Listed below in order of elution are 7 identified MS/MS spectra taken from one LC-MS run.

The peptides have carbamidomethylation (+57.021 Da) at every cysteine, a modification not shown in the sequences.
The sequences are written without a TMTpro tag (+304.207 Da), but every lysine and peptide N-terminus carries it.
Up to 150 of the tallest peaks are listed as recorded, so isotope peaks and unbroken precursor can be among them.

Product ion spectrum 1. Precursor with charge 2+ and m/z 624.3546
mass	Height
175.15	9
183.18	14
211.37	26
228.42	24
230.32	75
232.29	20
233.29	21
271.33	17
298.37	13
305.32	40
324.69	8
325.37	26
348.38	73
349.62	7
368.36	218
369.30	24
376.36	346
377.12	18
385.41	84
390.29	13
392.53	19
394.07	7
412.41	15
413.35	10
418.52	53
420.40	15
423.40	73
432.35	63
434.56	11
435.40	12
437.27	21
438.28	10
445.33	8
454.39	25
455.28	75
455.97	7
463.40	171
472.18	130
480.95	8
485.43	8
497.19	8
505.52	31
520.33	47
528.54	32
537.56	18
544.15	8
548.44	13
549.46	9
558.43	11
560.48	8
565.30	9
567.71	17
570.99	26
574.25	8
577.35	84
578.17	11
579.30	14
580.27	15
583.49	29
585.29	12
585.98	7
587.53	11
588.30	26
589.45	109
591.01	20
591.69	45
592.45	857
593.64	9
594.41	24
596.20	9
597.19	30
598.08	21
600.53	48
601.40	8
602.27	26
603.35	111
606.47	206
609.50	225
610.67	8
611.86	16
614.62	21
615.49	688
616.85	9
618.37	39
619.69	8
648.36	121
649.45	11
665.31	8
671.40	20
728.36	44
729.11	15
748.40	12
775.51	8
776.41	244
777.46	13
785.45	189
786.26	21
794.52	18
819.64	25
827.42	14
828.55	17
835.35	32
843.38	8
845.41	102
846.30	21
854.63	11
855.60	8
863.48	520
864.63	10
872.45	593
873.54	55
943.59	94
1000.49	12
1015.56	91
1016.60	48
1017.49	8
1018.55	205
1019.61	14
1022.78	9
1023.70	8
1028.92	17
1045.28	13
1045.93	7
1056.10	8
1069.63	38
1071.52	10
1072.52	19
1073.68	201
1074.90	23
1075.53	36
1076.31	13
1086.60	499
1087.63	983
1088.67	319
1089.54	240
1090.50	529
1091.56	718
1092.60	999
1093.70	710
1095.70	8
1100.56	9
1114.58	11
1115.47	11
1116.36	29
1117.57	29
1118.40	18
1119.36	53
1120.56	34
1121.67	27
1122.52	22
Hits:
- ASGGAQSPLR, confident, 99%
Intensity explained: 30%
Protein's organism: Homo sapiens
Fragment assignments: 615.49 precursor-H2O++, 872.45 y9+, 863.48 b7+, 376.36 b1+, 776.41 b6+, 1073.68 b9+, 785.45 y8+, 463.40 b2+, 472.18 y4+, 648.36 b5+, 845.41 b7-H2O+, 943.59 b8-NH3+, 385.41 y3+, 577.35 b4+, 455.28 y4-NH3+, 348.38 a1+, 873.54 y9+ isotope, 520.33 b3+, 728.36 y7+, 454.39 y4-H2O+, 786.26 y8+ isotope, 846.30 b7-H2O+ isotope, 777.46 b6+ isotope, 578.17 b4+ isotope, 649.45 b5+ isotope, 864.63 b7+ isotope

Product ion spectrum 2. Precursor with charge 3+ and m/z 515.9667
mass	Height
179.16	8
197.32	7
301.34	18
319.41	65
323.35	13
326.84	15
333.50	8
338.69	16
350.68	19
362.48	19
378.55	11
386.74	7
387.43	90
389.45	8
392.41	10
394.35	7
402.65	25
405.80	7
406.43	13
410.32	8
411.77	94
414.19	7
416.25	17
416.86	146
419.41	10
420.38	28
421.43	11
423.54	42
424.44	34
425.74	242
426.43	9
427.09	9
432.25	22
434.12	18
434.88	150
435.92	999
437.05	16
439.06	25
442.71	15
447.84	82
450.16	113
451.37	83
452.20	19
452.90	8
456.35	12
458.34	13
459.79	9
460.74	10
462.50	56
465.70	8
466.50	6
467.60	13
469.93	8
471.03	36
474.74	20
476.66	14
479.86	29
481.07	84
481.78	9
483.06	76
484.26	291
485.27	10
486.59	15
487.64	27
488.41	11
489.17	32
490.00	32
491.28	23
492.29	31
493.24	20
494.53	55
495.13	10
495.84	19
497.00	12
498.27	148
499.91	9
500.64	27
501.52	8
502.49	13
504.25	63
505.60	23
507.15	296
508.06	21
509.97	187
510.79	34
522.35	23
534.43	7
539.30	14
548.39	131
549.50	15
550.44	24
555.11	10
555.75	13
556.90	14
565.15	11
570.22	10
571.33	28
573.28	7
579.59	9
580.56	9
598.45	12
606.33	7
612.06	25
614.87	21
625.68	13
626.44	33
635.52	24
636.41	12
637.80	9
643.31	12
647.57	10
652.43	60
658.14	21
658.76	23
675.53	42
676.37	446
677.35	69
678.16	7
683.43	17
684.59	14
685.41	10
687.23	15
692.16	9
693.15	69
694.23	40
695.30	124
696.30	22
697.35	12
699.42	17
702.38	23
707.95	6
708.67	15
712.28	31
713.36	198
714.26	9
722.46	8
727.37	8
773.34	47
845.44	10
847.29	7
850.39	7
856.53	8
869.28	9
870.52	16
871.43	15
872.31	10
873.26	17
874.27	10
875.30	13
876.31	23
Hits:
- GGEQPPPGAK, fairly confident, 95%
Intensity explained: 34%
Protein's organism: Homo sapiens
Fragment assignments: 435.92 y6++ or b6++, 676.37 y4+ or b4+, 484.26 b7++, 509.97 precursor-H2O+++, 548.39 b3+ or b9++, 387.43 y5++ or b5++, 522.35 y2+

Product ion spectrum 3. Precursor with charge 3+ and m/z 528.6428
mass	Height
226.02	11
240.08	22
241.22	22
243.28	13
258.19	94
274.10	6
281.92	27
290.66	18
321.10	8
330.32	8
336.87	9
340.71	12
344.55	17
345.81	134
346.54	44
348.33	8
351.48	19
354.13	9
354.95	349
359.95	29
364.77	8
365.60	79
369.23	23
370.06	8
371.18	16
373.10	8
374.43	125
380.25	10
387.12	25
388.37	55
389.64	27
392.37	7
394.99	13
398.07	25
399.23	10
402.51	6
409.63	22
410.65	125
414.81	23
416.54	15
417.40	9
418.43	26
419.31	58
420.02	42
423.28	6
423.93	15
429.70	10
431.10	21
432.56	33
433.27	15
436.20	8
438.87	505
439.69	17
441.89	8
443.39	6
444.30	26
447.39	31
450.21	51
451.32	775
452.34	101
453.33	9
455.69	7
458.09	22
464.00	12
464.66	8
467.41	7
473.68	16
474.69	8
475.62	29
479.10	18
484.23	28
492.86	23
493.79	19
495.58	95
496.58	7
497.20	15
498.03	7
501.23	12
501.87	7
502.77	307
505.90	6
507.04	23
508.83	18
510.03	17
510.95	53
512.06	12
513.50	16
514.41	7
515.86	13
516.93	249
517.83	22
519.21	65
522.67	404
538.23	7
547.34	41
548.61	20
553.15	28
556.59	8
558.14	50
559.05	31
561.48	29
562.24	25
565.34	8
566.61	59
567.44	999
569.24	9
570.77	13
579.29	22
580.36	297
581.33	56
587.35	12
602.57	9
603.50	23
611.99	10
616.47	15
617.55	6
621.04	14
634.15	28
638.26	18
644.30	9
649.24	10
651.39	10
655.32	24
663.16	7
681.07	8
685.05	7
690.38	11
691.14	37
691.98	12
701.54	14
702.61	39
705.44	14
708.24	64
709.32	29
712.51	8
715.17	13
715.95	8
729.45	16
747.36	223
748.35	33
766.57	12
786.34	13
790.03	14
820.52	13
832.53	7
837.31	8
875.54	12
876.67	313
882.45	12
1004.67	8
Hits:
- IESLEQEK, confident, 99%
Intensity explained: 62%
Protein's organism: Homo sapiens
Fragment assignments: 567.44 b7++, 451.32 y1+, 438.87 b5++, 522.67 precursor-H2O+++, 354.95 y3++, 876.67 b5+, 502.77 b6++, 580.36 y2+, 747.36 b4+, 410.65 y4-H2O++ or y4-NH3++, 374.43 b4++, 452.34 y1+ isotope, 419.31 y4++, 581.33 y2+ isotope, 547.34 b2+, 748.35 b4+ isotope, 418.43 b1+

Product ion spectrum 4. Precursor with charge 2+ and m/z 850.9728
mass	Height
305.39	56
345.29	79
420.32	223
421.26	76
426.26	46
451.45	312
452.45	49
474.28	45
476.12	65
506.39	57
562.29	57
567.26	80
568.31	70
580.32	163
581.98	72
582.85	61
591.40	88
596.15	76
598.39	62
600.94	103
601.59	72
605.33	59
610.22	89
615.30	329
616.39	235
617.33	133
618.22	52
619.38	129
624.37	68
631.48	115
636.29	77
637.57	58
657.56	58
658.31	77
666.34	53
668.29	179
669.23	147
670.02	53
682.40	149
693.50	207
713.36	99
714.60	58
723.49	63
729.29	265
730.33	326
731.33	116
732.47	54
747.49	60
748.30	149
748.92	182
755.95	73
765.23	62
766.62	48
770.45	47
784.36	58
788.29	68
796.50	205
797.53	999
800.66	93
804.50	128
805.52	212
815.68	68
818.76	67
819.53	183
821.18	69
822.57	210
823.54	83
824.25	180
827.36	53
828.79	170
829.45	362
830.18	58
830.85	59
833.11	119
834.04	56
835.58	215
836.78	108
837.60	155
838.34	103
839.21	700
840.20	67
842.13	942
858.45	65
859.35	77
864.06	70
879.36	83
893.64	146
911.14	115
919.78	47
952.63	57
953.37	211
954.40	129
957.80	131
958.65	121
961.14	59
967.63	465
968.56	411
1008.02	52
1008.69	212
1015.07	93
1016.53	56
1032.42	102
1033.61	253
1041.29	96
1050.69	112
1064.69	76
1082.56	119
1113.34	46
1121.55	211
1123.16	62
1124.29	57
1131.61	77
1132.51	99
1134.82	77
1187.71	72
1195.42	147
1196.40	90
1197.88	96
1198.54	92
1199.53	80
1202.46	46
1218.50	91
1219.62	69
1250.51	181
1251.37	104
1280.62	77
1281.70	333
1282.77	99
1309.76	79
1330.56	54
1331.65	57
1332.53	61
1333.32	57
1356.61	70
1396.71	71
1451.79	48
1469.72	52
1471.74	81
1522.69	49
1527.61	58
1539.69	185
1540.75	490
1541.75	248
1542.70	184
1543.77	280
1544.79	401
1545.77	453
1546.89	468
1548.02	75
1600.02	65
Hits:
- SNLEMEIEK, confident, 99%
Intensity explained: 22%
Protein's organism: Homo sapiens
Fragment assignments: 842.13 precursor-H2O++, 730.33 b4-H2O+, 451.45 y1+, 1008.69 b6+, 805.52 y4-NH3+, 1121.55 b7+, 953.37 y5+, 822.57 y4+, 693.50 y3+, 1250.51 b8+, 580.32 y2+, 748.30 b4+, 954.40 y5+ isotope, 619.38 b3+, 804.50 y4-H2O+, 1082.56 y6+, 731.33 b4-H2O+ isotope, 1251.37 b8+ isotope, 591.40 a3+, 823.54 y4+ isotope, 879.36 b5+, 1309.76 y8+, 1064.69 y6-H2O+, 506.39 b2+, 562.29 y2-H2O+, 452.45 y1+ isotope

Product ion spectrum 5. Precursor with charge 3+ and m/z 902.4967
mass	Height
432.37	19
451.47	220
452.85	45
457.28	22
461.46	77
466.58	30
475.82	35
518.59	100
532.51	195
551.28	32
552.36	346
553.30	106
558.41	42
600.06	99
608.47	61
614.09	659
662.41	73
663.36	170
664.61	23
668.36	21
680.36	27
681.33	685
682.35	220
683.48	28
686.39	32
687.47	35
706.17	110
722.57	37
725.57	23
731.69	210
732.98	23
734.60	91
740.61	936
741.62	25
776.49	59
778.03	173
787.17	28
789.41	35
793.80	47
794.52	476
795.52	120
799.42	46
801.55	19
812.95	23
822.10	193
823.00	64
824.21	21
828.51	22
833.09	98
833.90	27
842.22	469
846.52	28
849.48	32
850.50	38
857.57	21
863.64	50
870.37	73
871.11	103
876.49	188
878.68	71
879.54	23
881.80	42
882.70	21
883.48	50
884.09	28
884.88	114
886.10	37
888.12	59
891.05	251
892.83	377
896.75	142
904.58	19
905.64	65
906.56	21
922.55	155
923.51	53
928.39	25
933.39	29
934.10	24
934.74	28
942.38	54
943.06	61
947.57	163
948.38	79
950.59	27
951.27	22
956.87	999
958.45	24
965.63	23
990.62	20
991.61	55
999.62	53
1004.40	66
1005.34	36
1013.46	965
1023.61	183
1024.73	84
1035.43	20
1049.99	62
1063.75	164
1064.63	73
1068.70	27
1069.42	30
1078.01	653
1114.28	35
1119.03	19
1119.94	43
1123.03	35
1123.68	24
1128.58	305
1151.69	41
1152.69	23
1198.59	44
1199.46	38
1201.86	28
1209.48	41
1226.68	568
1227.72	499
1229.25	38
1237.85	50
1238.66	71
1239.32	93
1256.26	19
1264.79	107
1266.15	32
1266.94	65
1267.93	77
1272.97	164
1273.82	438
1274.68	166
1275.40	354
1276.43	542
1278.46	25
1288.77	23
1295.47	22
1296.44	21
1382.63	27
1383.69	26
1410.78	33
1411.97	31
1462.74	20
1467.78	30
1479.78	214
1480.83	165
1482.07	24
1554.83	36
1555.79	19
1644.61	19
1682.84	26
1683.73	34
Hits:
- RFPASSLYPSGSQTQIETK, confident, 99%
Intensity explained: 66%
Protein's organism: Homo sapiens
Fragment assignments: 956.87 b15++, 1013.46 b16++, 740.61 y11++, 681.33 y3+, 614.09 b8++, 1078.01 b17++, 1226.68 b8+, 1227.72 b8+ isotope, 794.52 y4+, 842.22 b13++, 892.83 b14++, 552.36 y2+, 1128.58 b18++, 451.47 y1+, 682.35 y3+ isotope, 1479.78 y11+, 532.51 b7++, 822.10 y12++, 1023.61 y6+, 778.03 b12++, 663.36 y3-H2O+, 1480.83 y11+ isotope, 1063.75 b7+, 947.57 b15-H2O++, 922.55 y5+, 896.75 precursor-H2O+++, 795.52 y4+ isotope, 706.17 b10++, 553.30 y2+ isotope, 833.09 b13-H2O++, 734.60 b11++, 1024.73 y6+ isotope, 1064.63 b7+ isotope, 662.41 b9++, 1238.66 y8+, 608.47 b2+, 923.51 y5+ isotope, 1151.69 y7+, 1554.83 b12+, 687.47 b3-H2O+, 1410.78 b10+, 1411.97 b10+ isotope, 1467.78 b11+, 846.52 b5-NH3+, 950.59 b6+, 1682.84 b13+, 965.63 y15++, 1152.69 y7+ isotope, 1555.79 b12+ isotope

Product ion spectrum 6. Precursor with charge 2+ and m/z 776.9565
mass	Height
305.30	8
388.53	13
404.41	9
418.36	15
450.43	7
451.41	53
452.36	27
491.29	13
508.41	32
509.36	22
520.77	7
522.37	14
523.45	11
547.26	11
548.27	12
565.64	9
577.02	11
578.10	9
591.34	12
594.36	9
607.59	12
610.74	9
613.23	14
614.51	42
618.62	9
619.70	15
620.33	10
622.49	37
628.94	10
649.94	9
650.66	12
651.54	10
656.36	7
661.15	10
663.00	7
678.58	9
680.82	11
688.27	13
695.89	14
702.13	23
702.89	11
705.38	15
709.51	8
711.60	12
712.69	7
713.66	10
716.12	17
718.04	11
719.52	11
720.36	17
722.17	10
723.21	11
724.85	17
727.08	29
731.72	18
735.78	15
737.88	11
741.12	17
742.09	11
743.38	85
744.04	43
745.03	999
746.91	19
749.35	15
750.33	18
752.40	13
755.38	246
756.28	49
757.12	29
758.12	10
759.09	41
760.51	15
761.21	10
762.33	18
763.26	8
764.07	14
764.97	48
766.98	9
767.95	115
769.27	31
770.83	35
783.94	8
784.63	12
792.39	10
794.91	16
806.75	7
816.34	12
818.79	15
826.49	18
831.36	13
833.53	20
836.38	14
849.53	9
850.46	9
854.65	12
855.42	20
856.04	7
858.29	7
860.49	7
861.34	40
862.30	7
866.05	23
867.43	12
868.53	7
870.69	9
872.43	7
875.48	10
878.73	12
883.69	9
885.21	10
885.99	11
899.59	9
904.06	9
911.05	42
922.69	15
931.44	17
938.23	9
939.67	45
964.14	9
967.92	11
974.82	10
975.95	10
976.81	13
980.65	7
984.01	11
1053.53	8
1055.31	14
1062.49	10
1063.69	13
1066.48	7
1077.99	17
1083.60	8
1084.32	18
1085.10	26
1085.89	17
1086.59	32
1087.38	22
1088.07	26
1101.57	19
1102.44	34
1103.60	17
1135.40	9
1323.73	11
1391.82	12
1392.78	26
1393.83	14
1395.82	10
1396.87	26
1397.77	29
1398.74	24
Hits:
- FGIM(+15.99)GLYK, fairly confident, 90%
Intensity explained: 8%
Protein's organism: Homo sapiens
Fragment assignments: 767.95 precursor-H2O++, 451.41 y1+, 939.67 b6+, 614.51 y2+, 622.49 b3+

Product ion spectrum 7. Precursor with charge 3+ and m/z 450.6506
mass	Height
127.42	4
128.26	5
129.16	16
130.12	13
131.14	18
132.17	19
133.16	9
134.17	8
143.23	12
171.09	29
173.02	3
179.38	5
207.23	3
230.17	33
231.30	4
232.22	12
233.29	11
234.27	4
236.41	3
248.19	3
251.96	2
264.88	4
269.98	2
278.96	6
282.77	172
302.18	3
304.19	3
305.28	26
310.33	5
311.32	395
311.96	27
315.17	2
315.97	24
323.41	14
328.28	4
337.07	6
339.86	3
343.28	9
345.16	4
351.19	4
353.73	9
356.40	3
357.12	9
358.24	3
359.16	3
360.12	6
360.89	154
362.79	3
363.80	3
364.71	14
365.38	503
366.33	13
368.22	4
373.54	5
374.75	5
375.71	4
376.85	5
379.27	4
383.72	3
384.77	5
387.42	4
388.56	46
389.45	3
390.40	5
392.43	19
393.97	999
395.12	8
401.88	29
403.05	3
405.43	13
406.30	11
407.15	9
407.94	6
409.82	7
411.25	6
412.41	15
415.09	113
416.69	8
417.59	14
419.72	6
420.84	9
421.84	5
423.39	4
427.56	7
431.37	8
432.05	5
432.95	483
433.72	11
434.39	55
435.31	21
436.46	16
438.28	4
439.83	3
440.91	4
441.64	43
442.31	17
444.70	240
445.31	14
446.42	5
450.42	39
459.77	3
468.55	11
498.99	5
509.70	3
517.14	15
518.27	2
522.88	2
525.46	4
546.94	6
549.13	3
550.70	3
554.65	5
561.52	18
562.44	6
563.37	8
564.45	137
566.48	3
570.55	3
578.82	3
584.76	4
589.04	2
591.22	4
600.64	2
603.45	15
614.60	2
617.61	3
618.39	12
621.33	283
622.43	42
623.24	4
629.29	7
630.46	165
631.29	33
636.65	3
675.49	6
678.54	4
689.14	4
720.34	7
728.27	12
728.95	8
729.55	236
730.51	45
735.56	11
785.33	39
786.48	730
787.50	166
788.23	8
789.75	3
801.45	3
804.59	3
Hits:
- VLLVGLK, fairly confident, 95%
Intensity explained: 72%
Protein's organism: Homo sapiens
Fragment assignments: 393.97 b5++, 786.48 b5+, 365.38 b4++, 311.32 y3++, 621.33 y3+, 444.70 precursor-H2O+++, 729.55 b4+, 282.77 y2++, 787.50 b5+ isotope, 630.46 b3+, 360.89 y4++, 564.45 y2+, 434.39 y1-NH3+, 730.51 b4+ isotope, 622.43 y3+ isotope, 631.29 b3+ isotope, 435.31 y1-NH3+ isotope

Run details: The biological material was derived from Homo sapiens. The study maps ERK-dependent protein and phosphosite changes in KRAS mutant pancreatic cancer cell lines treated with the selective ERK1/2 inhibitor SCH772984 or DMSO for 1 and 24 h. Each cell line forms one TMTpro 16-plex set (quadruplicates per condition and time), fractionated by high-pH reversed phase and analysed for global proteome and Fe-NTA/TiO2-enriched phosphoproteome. Recorded for this sample: material: cultured cells; health: pancreatic ductal adenocarcinoma (KRAS mutant); extract: total peptides (global proteome); multiplexed conditions: SCH772984 1 uM vs vehicle (DMSO), 1 h and 24 h; fraction: 16. Proteolysis was carried out with trypsin. Acquisition details: instrument Orbitrap Fusion Lumos, fragmentation CID. The fragment scans are low resolution (about ±0.5 m/z).